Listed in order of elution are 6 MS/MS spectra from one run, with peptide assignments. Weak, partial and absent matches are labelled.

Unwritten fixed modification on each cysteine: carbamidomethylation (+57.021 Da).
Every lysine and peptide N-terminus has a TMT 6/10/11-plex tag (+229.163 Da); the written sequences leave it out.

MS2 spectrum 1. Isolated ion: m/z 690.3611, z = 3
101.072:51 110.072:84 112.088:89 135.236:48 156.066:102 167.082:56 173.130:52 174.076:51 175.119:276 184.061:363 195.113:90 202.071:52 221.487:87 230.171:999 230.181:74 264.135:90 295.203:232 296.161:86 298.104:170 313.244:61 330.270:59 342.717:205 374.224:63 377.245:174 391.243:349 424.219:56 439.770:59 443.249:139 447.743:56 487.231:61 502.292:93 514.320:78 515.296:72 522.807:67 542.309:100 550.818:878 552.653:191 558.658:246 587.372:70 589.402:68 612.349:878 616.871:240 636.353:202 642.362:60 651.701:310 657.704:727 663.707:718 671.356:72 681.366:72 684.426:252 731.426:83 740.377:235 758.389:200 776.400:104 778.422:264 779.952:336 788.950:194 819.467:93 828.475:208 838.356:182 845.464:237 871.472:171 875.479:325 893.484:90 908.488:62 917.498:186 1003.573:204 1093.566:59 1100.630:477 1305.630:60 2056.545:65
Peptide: GSS(+79.97)VESLPPTSEGKR
ID confidence: 0.95
Modifications: phosphorylation on S3
Molecular formula: C79[13C]8H148N21[15N]2O32P
Backbone bonds with an ion: 5 of 14
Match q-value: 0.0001
Measured neutral mass: 2068.061 Da
Peak labels: 175.12: y1 +R, 589.40: y3 +GK, 295.20: y3²⁺, 1003.57: y7, 502.29: y7²⁺, 1100.63: y8 +P, 550.82: y8²⁺, 374.22: b2 +GS, 642.36: y10-NH3²⁺, 443.25: b3-H3PO4, 671.36: b5-H3PO4, 758.39: b6-H3PO4, 838.36: b6-H2O, 871.47: b7-H3PO4, 657.70: precursor-H3PO4³⁺, 296.16: internal PPT, 112.09: immonium R-NH3, 230.17: tag ion

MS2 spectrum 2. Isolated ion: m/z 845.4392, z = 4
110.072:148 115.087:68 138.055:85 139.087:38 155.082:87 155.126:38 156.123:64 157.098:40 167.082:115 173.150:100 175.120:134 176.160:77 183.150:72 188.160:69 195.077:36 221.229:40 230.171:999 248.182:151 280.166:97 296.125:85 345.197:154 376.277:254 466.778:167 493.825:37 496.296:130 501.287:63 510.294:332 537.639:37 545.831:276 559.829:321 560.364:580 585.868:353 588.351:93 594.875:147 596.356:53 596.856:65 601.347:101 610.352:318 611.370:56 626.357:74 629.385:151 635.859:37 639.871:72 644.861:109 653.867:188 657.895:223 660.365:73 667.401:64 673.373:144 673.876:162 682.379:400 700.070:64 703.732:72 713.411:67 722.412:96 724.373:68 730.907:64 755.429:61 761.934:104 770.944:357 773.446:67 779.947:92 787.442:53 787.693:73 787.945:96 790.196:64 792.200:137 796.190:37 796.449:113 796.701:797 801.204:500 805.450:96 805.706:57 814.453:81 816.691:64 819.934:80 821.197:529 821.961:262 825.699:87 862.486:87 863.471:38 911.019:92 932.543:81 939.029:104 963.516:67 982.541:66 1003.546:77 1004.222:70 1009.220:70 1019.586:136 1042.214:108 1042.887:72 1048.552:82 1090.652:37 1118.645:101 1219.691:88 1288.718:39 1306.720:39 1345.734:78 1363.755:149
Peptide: DKTESVTSGPLS(+79.97)PEGSPSKS(+79.97)PSK
ID confidence: 0.95
Modifications: phosphorylation on S12 and phosphorylation on S20
Molecular formula: C128[13C]16H242N30[15N]4O53P2
Backbone bonds with an ion: 12 of 22
Measured neutral mass: 3377.728 Da
Peak labels: 376.28: y1 +K, 560.36: y3 +PS, 819.93: y11²⁺, 345.20: b1 +D, 932.54: b4 +KTE, 466.78: b4²⁺, 1019.59: b5 +S, 510.29: b5²⁺, 1118.65: b6 +V, 559.83: b6²⁺, 1219.69: b7 +T, 610.35: b7²⁺, 1306.72: b8 +S, 653.87: b8²⁺, 1363.76: b9 +G, 682.38: b9²⁺, 730.91: b10²⁺ +P, 787.44: b11²⁺ +L, 629.39: y4-H3PO4, 493.83: y5-H3PO4²⁺, 585.87: y7-H3PO4²⁺, 657.90: y9-H3PO4²⁺, 722.41: y10-H3PO4²⁺, 770.94: y11-H3PO4²⁺, 501.29: b5-H2O²⁺, 601.35: b7-H2O²⁺, 1288.72: b8-H2O, 644.86: b8-H2O²⁺, 1345.73: b9-H2O, 673.37: b9-H2O²⁺, 673.88: b9-NH3²⁺, 821.96: b12-H3PO4²⁺, 963.52: b15-H3PO4²⁺, 1090.65: a6, 155.08: internal GP, 230.17: tag ion, 787.95: b11²⁺ M+1

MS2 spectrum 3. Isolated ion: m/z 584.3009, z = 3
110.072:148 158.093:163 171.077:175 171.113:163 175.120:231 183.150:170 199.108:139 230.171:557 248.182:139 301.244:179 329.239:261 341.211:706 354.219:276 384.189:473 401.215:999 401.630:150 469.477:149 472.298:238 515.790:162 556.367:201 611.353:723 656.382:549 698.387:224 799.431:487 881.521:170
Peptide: LETT(+79.97)PTTSPLPER
ID confidence: 0.70
Competing matches: LET(+79.97)TPTTSPLPER 0.25; LETTPT(+79.97)TSPLPER 0.05
The doubt is over which residue is modified.
Measured neutral mass: 1749.881 Da
Peak labels, taking the likeliest candidate: 175.12: y1 +R, 401.22: y3 +PE, 611.35: y5 +PL, 698.39: y6 +S, 799.43: y7 +T, 472.30: b2 +LE, 158.09: y1-NH3, 384.19: y3-NH3, 656.38: b4-H3PO4, 171.11: internal PT-CO, 199.11: internal PT, 230.17: tag ion

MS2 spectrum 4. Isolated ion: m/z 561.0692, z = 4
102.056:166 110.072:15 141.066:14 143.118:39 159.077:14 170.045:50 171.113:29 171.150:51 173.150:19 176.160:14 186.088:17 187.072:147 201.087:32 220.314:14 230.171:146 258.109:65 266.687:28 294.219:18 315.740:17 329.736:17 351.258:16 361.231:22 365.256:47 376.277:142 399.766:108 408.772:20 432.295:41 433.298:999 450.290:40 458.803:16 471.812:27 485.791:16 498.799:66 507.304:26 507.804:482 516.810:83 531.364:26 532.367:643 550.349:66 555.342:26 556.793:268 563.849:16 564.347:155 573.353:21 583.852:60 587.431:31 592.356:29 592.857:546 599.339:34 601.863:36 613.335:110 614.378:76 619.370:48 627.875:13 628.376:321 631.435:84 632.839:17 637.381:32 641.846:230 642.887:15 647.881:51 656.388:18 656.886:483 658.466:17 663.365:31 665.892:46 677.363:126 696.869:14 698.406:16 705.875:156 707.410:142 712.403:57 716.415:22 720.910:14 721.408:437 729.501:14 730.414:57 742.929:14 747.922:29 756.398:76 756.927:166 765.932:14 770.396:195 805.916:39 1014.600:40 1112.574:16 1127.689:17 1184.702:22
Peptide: KAAS(+79.97)TDLGAGEAVVGK
ID confidence: 0.85
Competing matches: KAAST(+79.97)DLGAGEAVVGK 0.10
The doubt is over which residue is modified.
Modifications: phosphorylation on S4
Molecular formula: C86[13C]12H169N21[15N]3O32P
Backbone bonds with an ion: 13 of 15
Measured neutral mass: 2240.248 Da
Peak labels, taking the likeliest candidate: 376.28: y1 +K, 433.30: y2 +G, 532.37: y3 +V, 266.69: y3²⁺, 631.44: y4 +V, 587.43: b1 +K, 294.22: b1²⁺, 658.47: b2 +A, 329.74: b2²⁺, 729.50: b3 +A, 365.26: b3²⁺, 1112.57: b6 +S(+79.97)TD, 556.79: b6²⁺, 613.34: b7²⁺ +L, 641.85: b8²⁺ +G, 677.36: b9²⁺ +A, 705.88: b10²⁺ +G, 770.40: b11²⁺ +E, 805.92: b12²⁺ +A, 399.77: b4-H3PO4²⁺, 450.29: b5-H3PO4²⁺, 1014.60: b6-H3PO4, 507.80: b6-H3PO4²⁺, 1127.69: b7-H3PO4, 564.35: b7-H3PO4²⁺, 1184.70: b8-H3PO4, 592.86: b8-H3PO4²⁺, 632.84: b8-H2O²⁺, 628.38: b9-H3PO4²⁺, 656.89: b10-H3PO4²⁺, 696.87: b10-H2O²⁺, 721.41: b11-H3PO4²⁺, 756.93: b12-H3PO4²⁺, 143.12: internal LG-CO, 159.08: internal GE-CO, 171.11: internal LG, 186.09: internal GAG, 187.07: internal GE, 201.09: internal EA, 258.11: internal AGE, 102.06: immonium E, 230.17: tag ion

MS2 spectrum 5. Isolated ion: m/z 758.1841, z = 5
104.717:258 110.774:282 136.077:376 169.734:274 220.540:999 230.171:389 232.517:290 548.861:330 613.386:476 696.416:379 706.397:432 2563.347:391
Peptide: LLKPGEEPSEY(+79.97)TDEEDTKDHSKQD
ID confidence: 0.25
Competing matches: LLKPGEEPS(+79.97)EYTDEEDTKDHSKQD 0.25
The doubt is over which residue is modified.
Measured neutral mass: 3785.884 Da
Peak labels, taking the likeliest candidate: 706.40: y4, 548.86: b6²⁺, 613.39: b7²⁺ +E, 696.42: b9-H2O²⁺, 136.08: immonium Y, 230.17: tag ion

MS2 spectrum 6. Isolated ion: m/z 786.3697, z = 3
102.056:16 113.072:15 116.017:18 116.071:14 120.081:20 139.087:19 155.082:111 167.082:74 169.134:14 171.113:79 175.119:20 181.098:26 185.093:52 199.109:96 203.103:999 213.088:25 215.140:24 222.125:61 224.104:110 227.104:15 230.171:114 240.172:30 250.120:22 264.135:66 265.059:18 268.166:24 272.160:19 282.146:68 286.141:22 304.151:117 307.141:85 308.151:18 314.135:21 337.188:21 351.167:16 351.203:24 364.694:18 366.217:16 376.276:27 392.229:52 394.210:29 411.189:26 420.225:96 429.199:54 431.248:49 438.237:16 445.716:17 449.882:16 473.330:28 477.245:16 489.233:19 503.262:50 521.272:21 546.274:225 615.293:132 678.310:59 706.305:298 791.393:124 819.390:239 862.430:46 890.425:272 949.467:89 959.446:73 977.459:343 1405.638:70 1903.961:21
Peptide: SNDCLASPTTELTS(+79.97)PGLTPS
ID confidence: 0.75
Competing matches: SNDCLASPTTELT(+79.97)SPGLTPS 0.10
The doubt is over which residue is modified.
Measured neutral mass: 2356.087 Da
Peak labels, taking the likeliest candidate: 203.10: y2 +PS, 304.15: y3 +T, 431.25: b2 +SN, 546.27: b3 +D, 706.31: b4 +C, 819.39: b5 +L, 890.43: b6 +A, 977.46: b7 +S, 1405.64: b11, 185.09: y2-H2O, 286.14: y3-H2O, 959.45: b7-H2O, 678.31: a4, 791.39: a5, 862.43: a6, 949.47: a7, 155.08: internal PG, 171.11: internal GL, 181.10: internal PT-H2O, 199.11: internal PT, 215.14: internal LT, 265.06: internal S(+79.97)P, 268.17: internal PGL, 272.16: internal LAS, 429.20: internal PTTE, 102.06: immonium E, 230.17: tag ion

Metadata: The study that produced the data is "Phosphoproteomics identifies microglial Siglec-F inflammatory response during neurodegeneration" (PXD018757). Taxon: Mus musculus. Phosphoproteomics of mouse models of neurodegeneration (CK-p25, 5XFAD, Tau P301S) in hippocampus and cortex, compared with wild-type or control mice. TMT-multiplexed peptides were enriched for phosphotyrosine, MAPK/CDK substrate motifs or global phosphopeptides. Sample details: method: TMT labelled, phosphopeptide enrichment, LC-MS/MS. Proteins were subjected to digestion with trypsin. Tandem mass spectra were obtained by HCD.